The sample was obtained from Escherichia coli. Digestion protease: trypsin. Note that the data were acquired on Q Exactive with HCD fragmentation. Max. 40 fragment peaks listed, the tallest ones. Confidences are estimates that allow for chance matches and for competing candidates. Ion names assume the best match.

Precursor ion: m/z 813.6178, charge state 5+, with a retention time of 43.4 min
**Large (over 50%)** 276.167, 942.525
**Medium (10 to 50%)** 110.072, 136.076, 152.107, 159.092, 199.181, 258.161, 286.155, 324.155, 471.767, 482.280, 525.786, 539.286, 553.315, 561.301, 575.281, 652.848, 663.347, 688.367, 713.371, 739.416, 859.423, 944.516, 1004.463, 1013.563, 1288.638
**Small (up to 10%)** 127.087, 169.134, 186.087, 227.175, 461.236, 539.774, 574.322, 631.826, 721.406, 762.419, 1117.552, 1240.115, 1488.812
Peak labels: immonium H = 110.072; immonium Y = 136.076; immonium W = 159.092; internal-NA = 186.087; a2+ = 199.181; b2+ = 227.175; y2+ = 276.167; internal-PPE = 324.155; b8++ = 539.286; b10++ = 652.848; b11++ = 688.367; y21+++ = 859.423; y8+ = 1004.463; y9+ = 1117.552; y20++ = 1240.115; y21++ = 1288.638; b12+ = 1488.812
Best candidate: LLWLNHHYINALPPEYVATHLQWHIEQENIDTR, probability 90%
Modifications: none
Elemental formula: C188H275N51O51
Monoisotopic mass: 4063.0493 Da
Explained intensity: 46%
Backbone bonds with an ion: 9 of 32
Protein: Glutamate--tRNA ligase (gltX, Q8XBN2)
Protein positions: 303-335